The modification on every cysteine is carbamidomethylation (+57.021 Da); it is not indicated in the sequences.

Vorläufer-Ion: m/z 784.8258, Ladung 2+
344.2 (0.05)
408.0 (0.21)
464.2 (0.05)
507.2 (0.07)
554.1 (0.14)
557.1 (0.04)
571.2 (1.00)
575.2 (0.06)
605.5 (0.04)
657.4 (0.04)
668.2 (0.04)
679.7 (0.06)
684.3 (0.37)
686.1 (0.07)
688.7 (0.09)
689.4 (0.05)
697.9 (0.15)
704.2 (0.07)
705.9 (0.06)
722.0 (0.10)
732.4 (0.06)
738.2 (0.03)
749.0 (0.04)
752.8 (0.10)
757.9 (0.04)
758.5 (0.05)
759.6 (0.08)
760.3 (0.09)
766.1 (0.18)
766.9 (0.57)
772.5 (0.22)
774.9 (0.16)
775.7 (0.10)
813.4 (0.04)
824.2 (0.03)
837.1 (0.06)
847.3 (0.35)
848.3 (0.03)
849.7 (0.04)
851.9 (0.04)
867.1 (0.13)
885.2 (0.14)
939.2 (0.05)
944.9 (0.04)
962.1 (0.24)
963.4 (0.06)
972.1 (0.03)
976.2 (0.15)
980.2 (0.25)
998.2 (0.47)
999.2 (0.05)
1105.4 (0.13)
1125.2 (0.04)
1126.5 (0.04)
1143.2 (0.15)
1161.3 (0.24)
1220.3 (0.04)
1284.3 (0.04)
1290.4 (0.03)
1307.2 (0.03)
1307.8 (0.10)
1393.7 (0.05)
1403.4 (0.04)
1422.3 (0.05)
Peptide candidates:
* SSSSDEEYIYM[Oxidation]NK | 0.99
Modified residues: oxidation on M11
Theoretical neutral mass: 1567.6348 Da
Backbone bonds with an ion: 9 of 12
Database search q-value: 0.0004
Source protein: Actin filament-associated protein 1-like 2 (AFAP1L2, Q8N4X5)
Species: Homo sapiens
Precursor neutral mass: 1567.637 Da
Identified fragments:
- y(3), 408.0
- y(4), 571.2
- y(5), 684.3
- y(6), 847.3
- y(7), 976.2
- y(8), 1105.4
- y(9), 1220.3
- y(11)++, 697.9
- b(5), 464.2
- b(7), 722.0
- b(8), 885.2
- b(9), 998.2
- b(10), 1161.3
- b(12), 1422.3
- y(4)-NH3, 554.1
- y(11)-H2O++, 688.7
- b(6)-H2O, 575.2
- b(7)-H2O, 704.2
- b(8)-H2O, 867.1
- b(9)-H2O, 980.2
- b(10)-H2O, 1143.2
- y(6) iso1, 848.3
- b(9) iso1, 999.2

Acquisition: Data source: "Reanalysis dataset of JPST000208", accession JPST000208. Source species: Homo sapiens. The sample: material: cultured cells; health: colorectal cancer; mixed cell lines: SW480 (non-metastatic) and SW620 (metastatic). Enzyme used for proteolysis: trypsin. Measurements were performed with LTQ Orbitrap Velos as the instrument. The fragment scans are low resolution (about ±0.5 m/z).